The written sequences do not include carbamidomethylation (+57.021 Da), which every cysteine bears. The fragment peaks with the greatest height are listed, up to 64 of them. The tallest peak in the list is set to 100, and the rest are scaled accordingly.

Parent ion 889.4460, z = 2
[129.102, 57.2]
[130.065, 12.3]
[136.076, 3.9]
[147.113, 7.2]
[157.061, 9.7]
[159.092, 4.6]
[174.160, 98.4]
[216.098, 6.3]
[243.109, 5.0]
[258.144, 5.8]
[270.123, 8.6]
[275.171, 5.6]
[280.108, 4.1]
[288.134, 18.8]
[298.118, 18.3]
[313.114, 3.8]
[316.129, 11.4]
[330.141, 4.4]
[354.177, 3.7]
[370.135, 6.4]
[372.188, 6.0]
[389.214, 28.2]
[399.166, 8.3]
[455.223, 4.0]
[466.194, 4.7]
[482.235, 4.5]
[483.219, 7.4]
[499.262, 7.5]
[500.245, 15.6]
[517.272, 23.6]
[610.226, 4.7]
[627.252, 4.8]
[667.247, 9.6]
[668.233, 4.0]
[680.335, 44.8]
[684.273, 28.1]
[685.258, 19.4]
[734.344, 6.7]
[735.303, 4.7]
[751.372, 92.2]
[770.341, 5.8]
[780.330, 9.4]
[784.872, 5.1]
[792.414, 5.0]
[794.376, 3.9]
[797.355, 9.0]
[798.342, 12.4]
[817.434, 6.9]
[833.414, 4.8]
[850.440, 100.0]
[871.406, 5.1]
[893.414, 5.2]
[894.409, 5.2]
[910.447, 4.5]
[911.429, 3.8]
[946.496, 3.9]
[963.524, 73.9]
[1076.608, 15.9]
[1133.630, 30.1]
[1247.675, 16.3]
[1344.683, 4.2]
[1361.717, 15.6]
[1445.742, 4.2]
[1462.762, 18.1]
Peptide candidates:
#1 EWTNNGLIVAYQNQK (prob. 99%)
Mods: none | Molecular formula: C79H120N22O25 | Theoretical neutral mass: 1776.8795 Da | Mass error: -1.2 ppm | Cleavages seen: 13 of 14 | Source protein: Hyphally regulated cell wall protein 1 (HYR1, Q5AL03) | Precursor neutral mass: 1776.877 Da | Residues whose order the peaks leave open: E1-W2
Fragment annotation:
129.102: y1-H2O
136.076: imm Y
147.113: y1
159.092: imm W
216.098: internal TN
243.109: internal QN
258.144: y2-NH3
275.171: y2
288.134: a2
298.118: b2-H2O
316.129: b2
330.141: internal TNN
372.188: y3-NH3
389.214: y3
399.166: b3-H2O
499.262: y4-H2O
500.245: y4-NH3
517.272: y4
627.252: b5-H2O
680.335: y5
684.273: b6-H2O
685.258: b6-NH3
734.344: y6-NH3
751.372: y6
797.355: b7-H2O
798.342: b7-NH3
833.414: y7-NH3
850.440: y7
910.447: b8-H2O
911.429: b8-NH3
946.496: y8-NH3
963.524: y8
1076.608: y9
1133.630: y10
1247.675: y11
1344.683: y12-NH3
1361.717: y12
1445.742: y13-NH3
1462.762: y13

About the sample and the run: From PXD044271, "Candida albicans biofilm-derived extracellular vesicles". The biological material was derived from Candida albicans. Experimental condition: strain: SC5314; material: biofilm-derived extracellular vesicles; medium: RPMI 1640 with HEPES; time: 48 h biofilm growth. For digestion, trypsin was used. Acquired on Q Exactive HF.